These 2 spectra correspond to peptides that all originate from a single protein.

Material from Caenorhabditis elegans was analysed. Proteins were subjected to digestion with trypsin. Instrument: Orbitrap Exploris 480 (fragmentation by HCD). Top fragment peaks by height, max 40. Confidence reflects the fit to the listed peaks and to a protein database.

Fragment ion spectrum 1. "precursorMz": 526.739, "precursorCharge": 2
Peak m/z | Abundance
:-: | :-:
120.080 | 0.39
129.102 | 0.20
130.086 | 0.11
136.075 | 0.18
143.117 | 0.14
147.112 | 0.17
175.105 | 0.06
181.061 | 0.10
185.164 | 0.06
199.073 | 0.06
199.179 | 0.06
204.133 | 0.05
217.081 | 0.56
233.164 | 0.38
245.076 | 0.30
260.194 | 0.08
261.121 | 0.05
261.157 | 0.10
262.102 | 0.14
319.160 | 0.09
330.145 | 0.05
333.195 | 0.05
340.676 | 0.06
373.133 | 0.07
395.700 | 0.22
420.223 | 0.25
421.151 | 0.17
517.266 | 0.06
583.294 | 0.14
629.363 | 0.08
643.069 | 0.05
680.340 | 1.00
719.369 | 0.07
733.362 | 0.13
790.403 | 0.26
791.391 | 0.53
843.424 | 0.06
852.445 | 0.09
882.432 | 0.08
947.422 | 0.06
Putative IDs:
  DEQPYC(+57.02)IK [99%]
Matched peaks: y5 (680.340), a2 (217.081), b2 (245.076), y3 (420.223), y1-H2O (129.102), imm. Y (136.075), y1 (147.112), PYC(+57.02) internal (421.151), y4 (583.294), y1-NH3 (130.086), y2 (260.194), b3 (373.133), y5 2+ (340.676), PY internal (261.121)

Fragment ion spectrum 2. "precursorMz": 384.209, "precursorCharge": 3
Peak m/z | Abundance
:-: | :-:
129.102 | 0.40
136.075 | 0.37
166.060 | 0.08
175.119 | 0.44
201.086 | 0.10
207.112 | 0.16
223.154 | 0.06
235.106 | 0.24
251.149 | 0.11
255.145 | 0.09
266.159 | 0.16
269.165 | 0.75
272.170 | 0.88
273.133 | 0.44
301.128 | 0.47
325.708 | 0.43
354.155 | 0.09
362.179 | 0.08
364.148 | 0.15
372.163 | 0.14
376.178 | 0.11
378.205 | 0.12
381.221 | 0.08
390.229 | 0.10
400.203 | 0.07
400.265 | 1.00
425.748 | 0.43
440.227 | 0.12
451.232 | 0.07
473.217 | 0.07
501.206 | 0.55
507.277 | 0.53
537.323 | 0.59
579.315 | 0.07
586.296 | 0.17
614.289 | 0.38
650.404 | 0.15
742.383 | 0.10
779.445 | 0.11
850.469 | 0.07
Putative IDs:
  HYAELHKPR [99%]
Matched peaks: y3 (400.265), y2 (272.170), y4 2+ (269.165), y4 (537.323), b4 (501.206), y8 2+ (507.277), b2 (301.128), a2 (273.133), y1 (175.119), y5 2+ (325.708), y7 2+ (425.748), b5 (614.289), imm. Y (136.075), YA internal (235.106), a5 (586.296), YA-CO internal (207.112), HK internal (266.159), YAE internal (364.148), y5 (650.404), b3 (372.163), prec-H2O 3+ (378.205), b7 2+ (440.227), LH internal (251.149), y6 (779.445), b6 2+ (376.178), y6 2+ (390.229), AE internal (201.086), y2-NH3 (255.145), b3-H2O (354.155), y6-H2O 2+ (381.221), LH-CO internal (223.154)

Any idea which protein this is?
Protein espinas (lim-9, A0A0K3AQM0).

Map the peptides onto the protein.
HYAELHKPR (479-487), DEQPYCIK (531-538).

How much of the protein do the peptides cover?
The protein has 793 residues and they cover 17 of them (2%).